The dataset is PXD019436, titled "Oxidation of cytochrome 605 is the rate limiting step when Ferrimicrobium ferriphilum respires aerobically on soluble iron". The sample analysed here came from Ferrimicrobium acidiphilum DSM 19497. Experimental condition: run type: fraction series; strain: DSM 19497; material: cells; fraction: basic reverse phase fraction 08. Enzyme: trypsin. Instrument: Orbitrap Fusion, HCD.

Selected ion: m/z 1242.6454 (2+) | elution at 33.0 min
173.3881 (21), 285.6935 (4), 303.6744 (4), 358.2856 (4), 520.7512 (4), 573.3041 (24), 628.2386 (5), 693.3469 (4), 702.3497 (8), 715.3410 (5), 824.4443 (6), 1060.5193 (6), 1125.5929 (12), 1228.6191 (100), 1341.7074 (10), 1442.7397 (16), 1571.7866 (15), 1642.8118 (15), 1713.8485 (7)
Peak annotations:
m/z 573.3041: y5
m/z 702.3497: y6
m/z 824.4443: b9-H2O
m/z 1060.5193: y10
m/z 1125.5929: b12-H2O
m/z 1228.6191: y12
m/z 1341.7074: y13
m/z 1442.7397: y14
m/z 1571.7866: y15
m/z 1642.8118: y16
m/z 1713.8485: y17
Call: IITVADGTAAQ(deam)TIPASGTIEPATER [high]
Monoisotopic mass: 2483.2755 Da
Mass error: +0.3 ppm
Explained intensity: 81%
Backbone bonds with an ion: 9 of 24
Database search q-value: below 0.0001
Source protein: Macrolide export protein MacA (macA, A0A0D8FQC7)
Taxon: Ferrimicrobium acidiphilum